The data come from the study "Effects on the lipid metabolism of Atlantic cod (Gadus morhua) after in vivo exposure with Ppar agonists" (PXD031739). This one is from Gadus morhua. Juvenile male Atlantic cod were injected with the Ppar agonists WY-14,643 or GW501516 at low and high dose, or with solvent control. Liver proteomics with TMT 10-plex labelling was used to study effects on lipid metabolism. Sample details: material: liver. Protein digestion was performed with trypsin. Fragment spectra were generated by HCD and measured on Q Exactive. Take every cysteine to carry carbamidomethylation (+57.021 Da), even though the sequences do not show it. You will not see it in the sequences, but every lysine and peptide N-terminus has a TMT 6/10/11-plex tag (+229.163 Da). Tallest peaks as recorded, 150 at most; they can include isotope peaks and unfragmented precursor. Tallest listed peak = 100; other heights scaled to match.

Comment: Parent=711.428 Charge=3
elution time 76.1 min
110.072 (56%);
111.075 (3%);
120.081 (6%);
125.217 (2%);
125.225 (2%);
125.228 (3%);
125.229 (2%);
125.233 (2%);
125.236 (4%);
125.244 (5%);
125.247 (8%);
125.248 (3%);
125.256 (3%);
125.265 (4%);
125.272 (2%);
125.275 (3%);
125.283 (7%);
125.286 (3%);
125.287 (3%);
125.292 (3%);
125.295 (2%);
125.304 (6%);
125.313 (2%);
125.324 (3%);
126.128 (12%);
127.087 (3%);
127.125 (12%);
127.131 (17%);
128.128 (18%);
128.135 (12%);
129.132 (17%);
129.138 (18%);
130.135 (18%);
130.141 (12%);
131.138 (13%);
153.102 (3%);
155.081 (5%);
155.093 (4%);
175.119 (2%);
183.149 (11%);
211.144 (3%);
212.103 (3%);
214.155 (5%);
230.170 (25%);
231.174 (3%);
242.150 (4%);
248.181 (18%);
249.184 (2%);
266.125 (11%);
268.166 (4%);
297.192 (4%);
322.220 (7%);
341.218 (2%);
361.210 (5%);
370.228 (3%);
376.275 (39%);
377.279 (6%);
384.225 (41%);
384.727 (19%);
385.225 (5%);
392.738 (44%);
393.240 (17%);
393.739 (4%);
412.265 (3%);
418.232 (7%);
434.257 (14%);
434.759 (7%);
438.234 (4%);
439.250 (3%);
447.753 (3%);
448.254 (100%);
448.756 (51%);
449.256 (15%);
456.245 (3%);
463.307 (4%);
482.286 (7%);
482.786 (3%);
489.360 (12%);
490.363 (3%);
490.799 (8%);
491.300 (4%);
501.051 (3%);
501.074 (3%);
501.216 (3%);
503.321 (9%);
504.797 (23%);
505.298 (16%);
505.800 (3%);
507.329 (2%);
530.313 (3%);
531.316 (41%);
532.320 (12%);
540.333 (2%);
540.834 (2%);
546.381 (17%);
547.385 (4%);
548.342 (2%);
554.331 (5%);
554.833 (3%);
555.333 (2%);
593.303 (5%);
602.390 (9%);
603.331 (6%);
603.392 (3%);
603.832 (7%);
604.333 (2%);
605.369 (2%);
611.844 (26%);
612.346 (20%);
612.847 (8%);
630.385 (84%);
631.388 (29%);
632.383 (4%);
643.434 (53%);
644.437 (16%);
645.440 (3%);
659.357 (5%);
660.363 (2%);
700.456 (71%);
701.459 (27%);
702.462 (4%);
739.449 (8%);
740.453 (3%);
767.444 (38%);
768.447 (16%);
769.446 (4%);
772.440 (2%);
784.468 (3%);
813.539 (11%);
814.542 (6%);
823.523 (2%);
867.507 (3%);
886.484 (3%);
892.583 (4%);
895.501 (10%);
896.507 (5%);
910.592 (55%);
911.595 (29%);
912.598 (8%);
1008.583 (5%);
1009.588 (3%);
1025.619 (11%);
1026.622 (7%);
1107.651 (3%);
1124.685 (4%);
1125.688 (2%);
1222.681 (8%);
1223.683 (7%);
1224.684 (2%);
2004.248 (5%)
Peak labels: 110.072 -> H immonium; 111.075 -> H immonium M+1; 126.128 -> reporter; 127.087 -> internal GP-CO; 127.125 -> reporter; 127.131 -> reporter; 128.128 -> reporter; 128.135 -> reporter; 129.132 -> reporter; 129.138 -> reporter; 130.135 -> reporter; 130.141 -> reporter; 131.138 -> reporter; 155.081 -> internal GP; 183.149 -> internal PL-CO; 211.144 -> internal PL; 212.103 -> internal GPG; 214.155 -> internal QL-CO; 230.170 -> whole tag; 231.174 -> whole tag M+1; 242.150 -> internal QL; 266.125 -> internal HQ; 268.166 -> internal PLG; 322.220 -> y4^2+; 341.218 -> internal QLV; 361.210 -> b1; 376.275 -> y1; 377.279 -> y1 M+1; 384.225 -> b5^2+; 384.727 -> b5^2+ M+1; 385.225 -> b5^2+ M+2; 418.232 -> b2; 439.250 -> b6-H2O^2+; 448.254 -> b6^2+; 448.756 -> b6^2+ M+1; 449.256 -> b6^2+ M+2; 456.245 -> internal QLVD; 489.360 -> y2; 490.363 -> y2 M+1; 503.321 -> a3; 504.797 -> b7^2+; 505.298 -> b7^2+ M+1; 505.800 -> b7^2+ M+2; 531.316 -> b3; 532.320 -> b3 M+1; 546.381 -> y3; 547.385 -> y3 M+1; 554.331 -> b8^2+; 554.833 -> b8^2+ M+1; 555.333 -> b8^2+ M+2; 602.390 -> a4; 603.331 -> b9-NH3^2+; 603.392 -> a4 M+1; 603.832 -> b9-NH3^2+ M+1; 604.333 -> b9-NH3^2+ M+2; 611.844 -> b9^2+; 612.346 -> b9^2+ M+1; 612.847 -> b9^2+ M+2; 630.385 -> b4; 631.388 -> b4 M+1; 643.434 -> y4; 644.437 -> y4 M+1; 645.440 -> y4 M+2; 700.456 -> y5; 701.459 -> y5 M+1; 702.462 -> y5 M+2; 739.449 -> a5; 740.453 -> a5 M+1; 767.444 -> b5; 768.447 -> b5 M+1; 769.446 -> b5 M+2; 813.539 -> y6; 814.542 -> y6 M+1; 867.507 -> a6; 895.501 -> b6; 896.507 -> b6 M+1; 910.592 -> y7; 911.595 -> y7 M+1; 912.598 -> y7 M+2; 1008.583 -> b7; 1009.588 -> b7 M+1; 1025.619 -> y8; 1026.622 -> y8 M+1; 1107.651 -> b8; 1124.685 -> y9; 1125.688 -> y9 M+1; 1222.681 -> b9; 1223.683 -> b9 M+1; 1224.684 -> b9 M+2
Shortlist:
  MGLVHQLVDPLGPGLK (secure)
Chemical formula: C92[13C]8H168N22[15N]2O24S | Intensity explained: 82% | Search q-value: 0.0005 | Protein match: enoyl-CoA hydratase (hadhab, A0A8C5A7Y3) | Residues: 215-230 | Taxon: Gadus morhua | Order taken from the database: none